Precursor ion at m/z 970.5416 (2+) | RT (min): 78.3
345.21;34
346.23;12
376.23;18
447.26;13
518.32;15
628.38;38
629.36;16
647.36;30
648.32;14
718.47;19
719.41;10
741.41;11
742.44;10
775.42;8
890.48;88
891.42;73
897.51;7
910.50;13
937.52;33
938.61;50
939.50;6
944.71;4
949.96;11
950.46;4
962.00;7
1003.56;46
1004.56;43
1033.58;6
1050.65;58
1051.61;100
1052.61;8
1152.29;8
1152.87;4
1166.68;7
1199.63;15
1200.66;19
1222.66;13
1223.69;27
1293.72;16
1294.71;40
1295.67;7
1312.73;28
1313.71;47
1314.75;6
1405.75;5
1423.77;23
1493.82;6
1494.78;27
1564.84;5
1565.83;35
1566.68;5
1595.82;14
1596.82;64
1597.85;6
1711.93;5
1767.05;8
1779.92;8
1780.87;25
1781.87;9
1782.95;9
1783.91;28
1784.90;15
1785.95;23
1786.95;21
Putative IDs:
- (+304.21)-AAAEAGDLPVLPADGLR - secure, 99%
Modifications: a TMTpro tag on the N-terminus | Monoisotopic mass: 1939.0699 Da | Explained intensity: 43% | Protein: 2-hydroxyhepta-2,4-diene-1,7-dioate isomerase (KY5_3012c, A0A291Q8A1) | Residues: 49-65 | Observed mass: 1939.069 Da | Stretches of unproven order: P9-V10, P12-D14, G15-R17
Peak identities:
  890.48 b7
  1050.65 y10
  1003.56 b8
  1294.71 b11-H2O
  628.38 y6
  345.21 y3
  937.52 y9
  647.36 b4
  1312.73 b11
  718.47 b5
  376.23 b1
  1293.72 y13
  1199.63 b10
  518.32 b3
  1595.82 b14
  648.32 b4 13C
  447.26 b2
  1222.66 y12
  741.41 y7
  719.41 b5 13C
  775.42 b6
  1295.67 b11-H2O 13C
  1493.82 y15
  1033.58 y10-NH3
  1564.84 y16
  1405.75 y14-NH3

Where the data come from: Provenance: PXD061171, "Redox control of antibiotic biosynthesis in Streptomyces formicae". The material is from Streptomyces formicae. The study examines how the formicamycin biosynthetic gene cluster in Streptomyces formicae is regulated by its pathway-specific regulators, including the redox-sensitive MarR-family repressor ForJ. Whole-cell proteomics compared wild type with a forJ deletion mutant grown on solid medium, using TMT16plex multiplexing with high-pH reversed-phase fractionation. The sample: material: whole-cell biomass; medium: SFM agar; time: 5 days growth. The peptides come from proteins digested with trypsin. MS instrument: Orbitrap Eclipse | fragmentation: CID. The fragment scans are low resolution (about ±0.5 m/z).